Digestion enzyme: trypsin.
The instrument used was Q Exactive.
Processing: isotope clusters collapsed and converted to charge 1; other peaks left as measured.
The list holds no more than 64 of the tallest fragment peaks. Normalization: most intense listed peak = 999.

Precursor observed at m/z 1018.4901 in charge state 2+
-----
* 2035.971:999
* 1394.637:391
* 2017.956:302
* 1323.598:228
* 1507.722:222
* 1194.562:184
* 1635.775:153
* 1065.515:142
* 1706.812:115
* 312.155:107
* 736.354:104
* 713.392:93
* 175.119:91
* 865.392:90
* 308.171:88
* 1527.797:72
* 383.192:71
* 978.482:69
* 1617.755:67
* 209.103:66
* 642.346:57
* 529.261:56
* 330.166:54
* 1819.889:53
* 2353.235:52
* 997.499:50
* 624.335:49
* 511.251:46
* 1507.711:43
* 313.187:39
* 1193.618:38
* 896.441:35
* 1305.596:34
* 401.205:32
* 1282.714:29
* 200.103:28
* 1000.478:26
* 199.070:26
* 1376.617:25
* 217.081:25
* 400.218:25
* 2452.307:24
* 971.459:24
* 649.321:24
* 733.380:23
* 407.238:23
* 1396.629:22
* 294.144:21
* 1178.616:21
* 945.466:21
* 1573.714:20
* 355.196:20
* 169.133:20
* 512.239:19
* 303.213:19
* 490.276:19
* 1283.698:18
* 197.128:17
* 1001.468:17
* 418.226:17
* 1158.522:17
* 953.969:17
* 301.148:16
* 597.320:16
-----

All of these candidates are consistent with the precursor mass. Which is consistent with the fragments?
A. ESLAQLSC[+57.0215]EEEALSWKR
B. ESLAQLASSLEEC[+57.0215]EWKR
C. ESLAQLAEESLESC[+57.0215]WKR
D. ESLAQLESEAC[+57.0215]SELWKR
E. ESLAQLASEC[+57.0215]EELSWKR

C, ESLAQLAEESLESC[+57.0215]WKR.

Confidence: confident, 99%
Fragment assignments: 2035.971 -> prec+; 1394.637 -> y11+; 1323.598 -> y10+; 1507.722 -> y12+; 1194.562 -> y9+; 1635.775 -> y13+; 1065.515 -> y8+; 1706.812 -> y14+; 312.155 -> b3-H2O+; 736.354 -> y5+; 175.119 -> y1+; 865.392 -> y6+; 383.192 -> b4-H2O+; 978.482 -> y7+; 1617.755 -> y13-H2O+; 642.346 -> b6+; 529.261 -> b5+; 330.166 -> b3+; 1819.889 -> y15+; 624.335 -> b6-H2O+; 511.251 -> b5-H2O+; 313.187 -> internal LAQ; 1305.596 -> y10-H2O+; 401.205 -> b4+; 200.103 -> internal AQ; 199.070 -> b2-H2O+; 1376.617 -> y11-H2O+; 217.081 -> b2+; 400.218 -> internal SLAQ; 971.459 -> b9+; 649.321 -> y4+; 945.466 -> y16-NH3++; 512.239 -> b5-NH3+; 303.213 -> y2+; 953.969 -> y16++